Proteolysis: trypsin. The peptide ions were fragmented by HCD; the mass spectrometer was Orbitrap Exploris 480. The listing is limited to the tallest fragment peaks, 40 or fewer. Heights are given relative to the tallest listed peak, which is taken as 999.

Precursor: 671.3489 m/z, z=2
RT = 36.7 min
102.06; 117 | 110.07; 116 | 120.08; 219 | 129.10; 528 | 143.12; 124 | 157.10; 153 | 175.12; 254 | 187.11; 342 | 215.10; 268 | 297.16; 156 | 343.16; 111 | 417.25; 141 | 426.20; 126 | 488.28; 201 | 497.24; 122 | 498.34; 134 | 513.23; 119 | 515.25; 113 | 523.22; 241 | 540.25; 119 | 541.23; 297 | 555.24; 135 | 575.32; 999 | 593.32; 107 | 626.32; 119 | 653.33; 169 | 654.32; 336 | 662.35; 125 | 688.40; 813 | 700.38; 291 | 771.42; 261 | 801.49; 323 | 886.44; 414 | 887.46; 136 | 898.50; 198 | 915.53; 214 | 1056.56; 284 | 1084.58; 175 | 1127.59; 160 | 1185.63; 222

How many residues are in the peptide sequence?
Length: 12 residues.

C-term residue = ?
Arginine, symbol R.

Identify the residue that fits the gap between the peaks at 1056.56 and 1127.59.
The step is 71.03; alanine (A) has residue mass 71.04 and matches it.

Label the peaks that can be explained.
mz,ion
175.12,y1 +R
700.38,y5
771.42,y6 +A
886.44,y7 +D
1056.56,y9 +GL
1127.59,y10 +A
215.10,b2 +DV
343.16,b4 +AG
187.11,a2
662.35,precursor-18^2+
102.06,imm(E)

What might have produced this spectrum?
DVAGLDAPELWR (99%)

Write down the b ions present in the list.
b2 and b4.

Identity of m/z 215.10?
The peak at m/z 215.10 belongs to b2, i.e. the first 2 residues (DV), charge 1+.

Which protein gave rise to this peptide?
Cobalamin biosynthesis protein CobD (cobD, A0A4P6I093, Solidesulfovibrio carbinolicus), residues 124 to 135.

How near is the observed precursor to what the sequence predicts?
We calculate m/z 671.3435, so the error is +8.0 ppm.